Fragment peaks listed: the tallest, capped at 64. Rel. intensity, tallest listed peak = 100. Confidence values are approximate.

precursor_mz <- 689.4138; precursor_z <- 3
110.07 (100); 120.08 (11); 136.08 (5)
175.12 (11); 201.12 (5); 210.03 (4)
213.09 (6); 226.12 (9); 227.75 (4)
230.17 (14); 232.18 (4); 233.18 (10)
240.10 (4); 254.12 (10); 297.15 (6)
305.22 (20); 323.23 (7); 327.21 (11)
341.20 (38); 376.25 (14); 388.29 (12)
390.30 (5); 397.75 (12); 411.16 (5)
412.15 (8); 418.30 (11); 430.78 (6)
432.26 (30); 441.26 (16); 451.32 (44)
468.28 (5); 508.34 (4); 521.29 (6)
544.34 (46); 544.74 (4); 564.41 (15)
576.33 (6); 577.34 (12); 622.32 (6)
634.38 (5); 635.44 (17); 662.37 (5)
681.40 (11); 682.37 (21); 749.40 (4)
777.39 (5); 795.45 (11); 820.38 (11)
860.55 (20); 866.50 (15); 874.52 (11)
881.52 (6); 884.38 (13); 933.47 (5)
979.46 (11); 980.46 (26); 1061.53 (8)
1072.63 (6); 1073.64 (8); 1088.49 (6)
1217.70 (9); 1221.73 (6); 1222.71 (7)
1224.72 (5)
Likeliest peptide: [TMTpro]-APAHLSLPDPQALK[TMTpro] (confidence 99%)
Calculated mass: 2065.2181 Da; Cleavages seen: 10 of 13; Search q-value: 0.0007; Source protein: Progranulin (GRN, P28799); Residues: 348-361; Taxon: Homo sapiens; Neutral mass: 2065.220 Da; Residues the ladder does not order: P2-A3, P8-D9, P10-Q11
Fragment assignments: 110.07 -> immonium H, 201.12 -> internal LS, 213.09 -> internal PD, 226.12 -> internal PQ, 297.15 -> internal PQA, 305.22 -> cleaved tag, 341.20 -> b4++, 376.25 -> b1, 397.75 -> b5++, 430.78 -> y5++, 432.26 -> b6-H2O++, 441.26 -> b6++, 451.32 -> y1, 544.34 -> b3, 564.41 -> y2, 622.32 -> internal PDPQAL, 635.44 -> y3, 681.40 -> b4, 860.55 -> y5, 881.52 -> b6, 1072.63 -> y7, 1073.64 -> b8-H2O

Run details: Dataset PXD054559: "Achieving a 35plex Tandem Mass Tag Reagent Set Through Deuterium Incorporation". The sample comes from Homo sapiens. Sample details: material: cells. The enzyme used for digestion was trypsin. Peptide fragmentation: HCD.